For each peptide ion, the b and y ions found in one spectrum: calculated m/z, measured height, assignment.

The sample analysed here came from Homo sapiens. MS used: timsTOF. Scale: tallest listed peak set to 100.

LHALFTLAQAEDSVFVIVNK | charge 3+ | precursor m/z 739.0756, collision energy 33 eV
(261.16 73) [y2]
(322.19 39) [b3]
(360.22 46) [y3]
(360.23 44) [y6 2+]
(435.27 47) [b4]
(473.31 59) [y4]
(533.81 70) [b10 2+]
(572.38 11) [y5]
(582.34 31) [b5]
(598.33 80) [b11 2+]
(683.39 57) [b6]
(699.36 100) [b13 2+]
(710.38 50) [y13 2+]
(719.45 68) [y6]
(748.89 66) [b14 2+]
(796.47 50) [b7]
(817.44 44) [y15 2+]
(818.51 69) [y7]
(867.51 76) [b8]
(905.55 86) [y8]
(995.57 25) [b9]
(1020.57 60) [y9]
(1066.60 79) [b10]
(1149.61 56) [y10]
(1195.65 74) [b11]
(1220.65 62) [y11]

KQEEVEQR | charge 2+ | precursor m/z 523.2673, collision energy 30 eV
(432.22 100) [y3]
(515.25 10) [b4]
(531.29 74) [y4]
(660.33 40) [y5]
(743.36 79) [b6]
(789.37 43) [y6]
(871.42 21) [b7]
(917.43 60) [y7]

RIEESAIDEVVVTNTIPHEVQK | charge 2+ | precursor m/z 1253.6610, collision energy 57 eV
(737.39 100) [y6]
(799.43 29) [b7]
(850.48 51) [y7]
(914.46 42) [b8]
(1265.68 35) [y11]

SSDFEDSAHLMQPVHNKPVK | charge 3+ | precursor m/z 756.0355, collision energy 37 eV
(290.10 70) [b3]
(343.23 84) [y3]
(437.17 100) [b4]
(459.78 18) [y8 2+]
(566.21 83) [b5]
(585.37 68) [y5]
(681.24 77) [b6]
(714.40 56) [y12 2+]
(722.43 42) [y6]
(793.44 72) [y14 2+]
(821.50 88) [y7]
(839.31 57) [b8]
(850.95 12) [y15 2+]
(915.47 62) [y16 2+]
(918.55 53) [y8]
(962.44 67) [b17 2+]
(989.00 71) [y17 2+]
(1046.52 96) [y18 2+]
(1220.49 28) [b11]
(1348.55 52) [b12]

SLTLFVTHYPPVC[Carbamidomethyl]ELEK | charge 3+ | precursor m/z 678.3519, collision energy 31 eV
(302.17 62) [b3]
(486.25 64) [y8 2+]
(636.31 64) [y10 2+]
(686.83 100) [y11 2+]
(809.90 44) [y13 2+]
(866.44 38) [y14 2+]
(899.50 44) [b8]
(916.97 53) [y15 2+]
(971.49 38) [y8]
(973.51 19) [y16 2+]

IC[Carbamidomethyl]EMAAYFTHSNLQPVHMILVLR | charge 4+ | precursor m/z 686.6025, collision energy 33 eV
(274.12 6) [b2]
(387.27 83) [y3]
(403.16 28) [b3]
(500.36 43) [y4]
(534.21 50) [b4]
(539.33 100) [y9 2+]
(613.44 30) [y5]
(744.48 47) [y6]
(881.54 25) [y7]
(953.03 33) [y16 2+]
(1034.56 39) [y17 2+]
(1077.66 12) [y9]
(1105.60 63) [y19 2+]
(1171.12 11) [y20 2+]

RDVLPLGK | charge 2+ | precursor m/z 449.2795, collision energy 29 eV
(204.13 32) [y2]
(371.20 47) [b3]
(414.27 35) [y4]
(484.29 100) [b4]
(527.36 18) [y5]
(581.34 54) [b5]
(626.42 42) [y6]
(694.42 27) [b6]
(751.45 39) [b7]

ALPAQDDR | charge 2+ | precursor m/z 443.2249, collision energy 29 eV
(282.18 12) [b3]
(353.22 21) [b4]
(533.23 15) [y4]
(604.27 100) [y5]
(711.33 20) [b7]
(814.41 10) [y7]

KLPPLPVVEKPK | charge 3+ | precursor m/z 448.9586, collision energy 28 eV
(244.17 100) [y2]
(339.24 46) [b3]
(372.26 29) [y3]
(398.75 49) [y7 2+]
(436.29 32) [b4]
(501.30 38) [y4]
(549.38 20) [b5]
(552.34 45) [y10 2+]
(600.37 57) [y5]
(699.44 35) [y6]
(796.49 25) [y7]
(909.58 25) [y8]
(1006.63 25) [y9]

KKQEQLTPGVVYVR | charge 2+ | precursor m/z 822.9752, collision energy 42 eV
(437.25 71) [y3]
(514.30 30) [b4]
(536.32 28) [y4]
(642.36 52) [b5]
(692.41 82) [y6]
(755.44 61) [b6]
(789.46 90) [y7]
(856.49 52) [b7]
(890.51 100) [y8]
(953.54 91) [b8]
(1003.59 80) [y9]
(1109.63 41) [b10]
(1131.65 99) [y10]
(1260.69 11) [y11]
(1388.75 26) [y12]
(1470.83 77) [b13]

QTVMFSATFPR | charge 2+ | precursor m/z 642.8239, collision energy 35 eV
(230.11 51) [b2]
(329.18 58) [b3]
(419.24 23) [y3]
(520.29 64) [y4]
(591.32 26) [y5]
(678.36 100) [y6]
(765.36 45) [b7]
(825.43 60) [y7]
(956.47 42) [y8]
(1055.53 26) [y9]

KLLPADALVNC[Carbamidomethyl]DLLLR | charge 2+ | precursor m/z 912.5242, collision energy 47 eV
(355.27 100) [b3]
(452.32 25) [b4]
(514.37 55) [y4]
(629.40 31) [y5]
(709.42 58) [b7]
(789.43 6) [y6]
(822.51 48) [b8]
(903.47 12) [y7]
(1115.62 27) [y9]
(1186.66 20) [y10]
(1469.78 42) [y13]